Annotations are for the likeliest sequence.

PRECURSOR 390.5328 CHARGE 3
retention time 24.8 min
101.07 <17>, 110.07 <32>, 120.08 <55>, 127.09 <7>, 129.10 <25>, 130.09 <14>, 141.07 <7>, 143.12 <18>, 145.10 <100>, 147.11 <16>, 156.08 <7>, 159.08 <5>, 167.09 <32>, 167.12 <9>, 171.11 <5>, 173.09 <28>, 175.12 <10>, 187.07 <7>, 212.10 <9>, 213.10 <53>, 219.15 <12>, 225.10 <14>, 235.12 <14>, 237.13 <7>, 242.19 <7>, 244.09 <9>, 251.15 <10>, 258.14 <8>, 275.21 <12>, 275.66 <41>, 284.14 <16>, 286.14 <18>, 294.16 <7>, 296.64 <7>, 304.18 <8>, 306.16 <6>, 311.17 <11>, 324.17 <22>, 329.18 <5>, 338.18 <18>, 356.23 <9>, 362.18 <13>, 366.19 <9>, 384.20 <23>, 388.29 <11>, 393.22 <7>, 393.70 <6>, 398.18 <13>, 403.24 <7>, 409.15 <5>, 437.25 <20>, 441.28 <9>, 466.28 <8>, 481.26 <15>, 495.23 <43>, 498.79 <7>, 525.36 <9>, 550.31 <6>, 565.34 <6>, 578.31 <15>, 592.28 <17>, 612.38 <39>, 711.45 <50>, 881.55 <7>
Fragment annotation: y1 +H[Carbamidomethyl] 213.10, y2 +A 284.14, y3 +N 398.18, y4 +P 495.23, y5 +P 592.28, y5++ 296.64, y7++ +PP 393.70, b3 +FVH 384.20, b4 +P 481.26, b5 +P 578.31, b6++ +P 338.18, b3-H2O 366.19, b6-H2O++ 329.18, a2 219.15, a5 550.31, imm(H) 110.07, imm(F) 120.08
Likeliest peptide: FVHPPPPNAH[Carbamidomethyl]
ID confidence: 0.75
Observed mass: 1168.577 Da

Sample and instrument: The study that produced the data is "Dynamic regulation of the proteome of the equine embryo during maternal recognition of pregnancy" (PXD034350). Biological source: Equus caballus. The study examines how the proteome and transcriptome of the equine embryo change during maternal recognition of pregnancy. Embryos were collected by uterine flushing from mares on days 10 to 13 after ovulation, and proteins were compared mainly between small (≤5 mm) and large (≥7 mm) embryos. Sample details: material: embryo (conceptus). Proteins were subjected to digestion with trypsin. Acquired on Q Exactive HF with HCD.